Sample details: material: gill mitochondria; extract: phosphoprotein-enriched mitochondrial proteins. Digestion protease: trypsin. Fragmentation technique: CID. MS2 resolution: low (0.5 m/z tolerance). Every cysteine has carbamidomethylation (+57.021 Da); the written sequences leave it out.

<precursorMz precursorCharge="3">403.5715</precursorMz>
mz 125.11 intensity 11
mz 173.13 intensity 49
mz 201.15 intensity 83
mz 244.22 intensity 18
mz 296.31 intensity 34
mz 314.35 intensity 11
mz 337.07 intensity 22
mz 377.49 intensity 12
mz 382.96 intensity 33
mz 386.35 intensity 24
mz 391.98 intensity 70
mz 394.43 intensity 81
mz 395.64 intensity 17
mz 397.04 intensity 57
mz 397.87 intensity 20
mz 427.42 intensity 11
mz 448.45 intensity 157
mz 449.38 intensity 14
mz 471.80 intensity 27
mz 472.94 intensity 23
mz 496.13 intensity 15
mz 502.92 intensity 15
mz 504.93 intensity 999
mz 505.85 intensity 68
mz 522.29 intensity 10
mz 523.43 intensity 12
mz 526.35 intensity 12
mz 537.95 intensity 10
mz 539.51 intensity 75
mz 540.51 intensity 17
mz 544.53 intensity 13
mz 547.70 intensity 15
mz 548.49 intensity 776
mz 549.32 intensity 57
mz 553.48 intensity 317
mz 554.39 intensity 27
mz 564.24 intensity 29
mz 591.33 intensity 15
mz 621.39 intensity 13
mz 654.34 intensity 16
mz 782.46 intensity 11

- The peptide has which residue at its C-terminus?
  K, lysine.

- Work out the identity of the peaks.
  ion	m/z
y6++	391.98
y7++ +L	448.45
y8++ +L	504.93
y8+++	337.07
y9++ +S	548.49
b2 +LS	201.15
y9-H2O++	539.51
b3-H2O	296.31
a2	173.13

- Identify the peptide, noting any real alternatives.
  LSLLQQEHLK, 99%

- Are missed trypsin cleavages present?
  No site was missed.

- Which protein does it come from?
  Sema domain-containing protein (A0A8W8LTF4), residues 1792 to 1801; the same sequence is also encoded elsewhere (other genes: 1).

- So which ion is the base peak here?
  m/z 504.93 is assigned as y8++, that is, the last 8 residues (LLQQEHLK), charge 2+.

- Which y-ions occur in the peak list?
  y6, y7, y8 and y9.